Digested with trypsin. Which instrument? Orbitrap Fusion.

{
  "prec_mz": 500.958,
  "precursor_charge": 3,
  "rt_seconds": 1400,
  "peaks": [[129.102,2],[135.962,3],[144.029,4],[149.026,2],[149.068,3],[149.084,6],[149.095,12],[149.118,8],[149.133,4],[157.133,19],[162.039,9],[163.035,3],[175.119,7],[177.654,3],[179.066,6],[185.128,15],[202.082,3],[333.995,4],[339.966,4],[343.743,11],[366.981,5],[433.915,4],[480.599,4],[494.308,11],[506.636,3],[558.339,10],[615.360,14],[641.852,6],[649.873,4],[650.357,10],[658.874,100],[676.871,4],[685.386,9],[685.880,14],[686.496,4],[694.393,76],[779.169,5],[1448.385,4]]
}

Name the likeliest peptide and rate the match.
IASNQSVDVKKRR
Confidence in the match: very strong
Alternative assignments: -

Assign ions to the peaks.
a2 (157.133), y1 (175.119), b2 (185.128), SN internal (202.082), y5(2+) (343.743), y8(2+) (494.308), y9(2+) (558.339), y10(2+) (615.360), y11-18(2+) (649.873), y11-17(2+) (650.357), y11(2+) (658.874), y12-18(2+) (685.386), y12-17(2+) (685.880), y12(2+) (694.393)

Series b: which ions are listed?
b2.

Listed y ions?
y1, y5, y8, y9, y10, y11 and y12.

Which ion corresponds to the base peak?
The peak at m/z 658.874 is assigned to y11(2+), which represents the last 11 residues (SNQSVDVKKRR), charge 2+.